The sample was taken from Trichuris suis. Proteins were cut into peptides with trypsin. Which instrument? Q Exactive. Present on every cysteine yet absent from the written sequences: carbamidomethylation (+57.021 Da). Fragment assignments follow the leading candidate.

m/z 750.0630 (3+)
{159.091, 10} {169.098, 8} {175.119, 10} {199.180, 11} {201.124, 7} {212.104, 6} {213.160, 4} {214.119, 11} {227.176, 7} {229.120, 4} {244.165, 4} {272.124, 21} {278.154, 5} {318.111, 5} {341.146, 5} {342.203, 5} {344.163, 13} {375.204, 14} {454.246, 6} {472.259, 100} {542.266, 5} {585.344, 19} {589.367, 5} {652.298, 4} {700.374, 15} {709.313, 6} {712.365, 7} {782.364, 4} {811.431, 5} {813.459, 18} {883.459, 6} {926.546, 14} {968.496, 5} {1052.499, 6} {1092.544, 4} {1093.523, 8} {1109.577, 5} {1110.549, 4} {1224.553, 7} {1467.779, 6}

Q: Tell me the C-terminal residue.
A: Lysine, written K.

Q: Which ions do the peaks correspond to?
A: y(2) = 278.154, y(3) = 375.204, y(4) = 472.259, y(5) = 585.344, y(6) = 700.374, y(7) = 813.459, y(8) = 926.546, y(13) = 1467.779, b(3) = 272.124, b(11) = 1092.544, y(4)-H2O = 454.246, int. LL-CO = 199.180, int. LD-CO = 201.124, int. PN = 212.104, int. VL = 213.160, int. LL = 227.176, int. LD = 229.120, int. LLD = 342.203, int. PVDMV = 542.266

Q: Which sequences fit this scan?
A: GDVLGPNQPVDMVLLDIPPMK
Confidence in the match: 0.99

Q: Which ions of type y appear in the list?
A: y2, y3, y4, y5, y6, y7, y8 and y13.

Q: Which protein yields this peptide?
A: Malate dehydrogenase (M513_08209, A0A085N797), residues 27 to 47.

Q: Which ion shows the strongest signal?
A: m/z 472.259 is y(4): the last 4 residues (PPMK), charge 1+.